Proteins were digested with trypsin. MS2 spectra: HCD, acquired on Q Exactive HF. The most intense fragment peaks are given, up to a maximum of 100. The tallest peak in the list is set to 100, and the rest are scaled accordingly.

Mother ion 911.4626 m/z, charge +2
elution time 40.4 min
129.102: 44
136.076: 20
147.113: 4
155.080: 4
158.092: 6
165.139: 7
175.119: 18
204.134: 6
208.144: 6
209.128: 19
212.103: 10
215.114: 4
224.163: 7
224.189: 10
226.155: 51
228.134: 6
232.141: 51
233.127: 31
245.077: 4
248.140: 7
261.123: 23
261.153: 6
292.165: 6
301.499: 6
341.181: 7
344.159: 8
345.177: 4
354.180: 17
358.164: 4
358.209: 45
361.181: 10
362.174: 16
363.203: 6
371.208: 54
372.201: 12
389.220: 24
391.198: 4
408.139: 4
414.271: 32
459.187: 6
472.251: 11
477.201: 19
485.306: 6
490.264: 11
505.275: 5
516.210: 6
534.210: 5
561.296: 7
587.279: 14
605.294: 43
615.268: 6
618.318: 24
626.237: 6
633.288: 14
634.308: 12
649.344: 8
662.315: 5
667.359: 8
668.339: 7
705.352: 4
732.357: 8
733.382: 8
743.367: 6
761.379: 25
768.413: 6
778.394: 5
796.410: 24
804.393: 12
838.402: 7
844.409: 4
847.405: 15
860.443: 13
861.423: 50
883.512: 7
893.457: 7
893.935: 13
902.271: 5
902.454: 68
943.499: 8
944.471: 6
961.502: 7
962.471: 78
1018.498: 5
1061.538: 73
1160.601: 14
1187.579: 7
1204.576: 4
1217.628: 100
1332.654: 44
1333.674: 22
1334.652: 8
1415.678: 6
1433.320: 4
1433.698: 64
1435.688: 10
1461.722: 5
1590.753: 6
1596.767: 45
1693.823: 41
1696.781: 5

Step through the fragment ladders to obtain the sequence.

The precursor, m/z 911.4626 with charge state 2+, has neutral mass 1820.911 Da.

y-ion series, C-terminus onward, starting at 19.018 (water plus a proton):
y1 175.119: +156.101 = R
y2 232.141: +57.022 = G
y3 361.181: +129.040 = E
y5 561.296: +200.115 = possibly L/I + S, or T + V (order not shown)
y6 618.318: +57.022 = G
y7 804.393: +186.075 = W
y8 861.423: +57.030 = G
y9 962.471: +101.048 = T
y10 1061.538: +99.067 = V
y11 1160.601: +99.063 = V
y12 1217.628: +57.027 = G
y13 1332.654: +115.026 = D
y14 1433.698: +101.044 = T
y15 1596.767: +163.069 = Y
y16 1693.823: +97.056 = P
MH+ minus the last y ion: 128.09 = K

Series: b; read from: N-terminus; start: a proton (1.007):
b2 226.155: +225.148 = possibly K + P (order not shown)
b3 389.220: +163.065 = Y
b4 490.264: +101.044 = T
b5 605.294: +115.030 = D
b6 662.315: +57.021 = G
b7 761.379: +99.064 = V
b8 860.443: +99.064 = V
b9 961.502: +101.059 = T
b(n) 1461.722: +500.220 = a gap that this step does not resolve
b(n) 1590.753: +129.031 = E
Going from the last b ion to the whole peptide (MH+ minus water): 213.15 = a gap that this step does not resolve

What the steps support is KPYTDGVVTGWG[200.115]EGR; they leave the rest open.

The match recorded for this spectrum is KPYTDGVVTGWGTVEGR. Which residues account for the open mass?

200.115: TV, 200.116 by calculation
The whole peptide comes to 1820.906 Da, against 1820.911 measured.

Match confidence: 99%
Peak annotations: immonium Y 136.076; y1-NH3 158.092; y1 175.119; b2-H2O 208.144; b2-NH3 209.128; y2-NH3 215.114; b2 226.155; y2 232.141; internal-PY-CO 233.127; internal-PY 261.123; y3-NH3 344.159; y3 361.181; internal-PYT 362.174; b3-H2O 371.208; b3 389.220; b4-H2O 472.251; internal-PYTD 477.201; b4 490.264; y5 561.296; b5-H2O 587.279; b5 605.294; y6 618.318; internal-PYTDGV 633.288; b6 662.315; b7-H2O 743.367; b7 761.379; y7 804.393; y16-H2O++ 838.402; y8-NH3 844.409; y16++ 847.405; b8 860.443; y8 861.423; precursor-H2O++ 902.454; b9-H2O 943.499; b9-NH3 944.471; b9 961.502; y9 962.471; y10 1061.538; y11 1160.601; b11-NH3 1187.579; b11 1204.576; y12 1217.628; y13 1332.654; y14-H2O 1415.678; y14 1433.698; b14 1461.722; b15 1590.753; y15 1596.767; y16 1693.823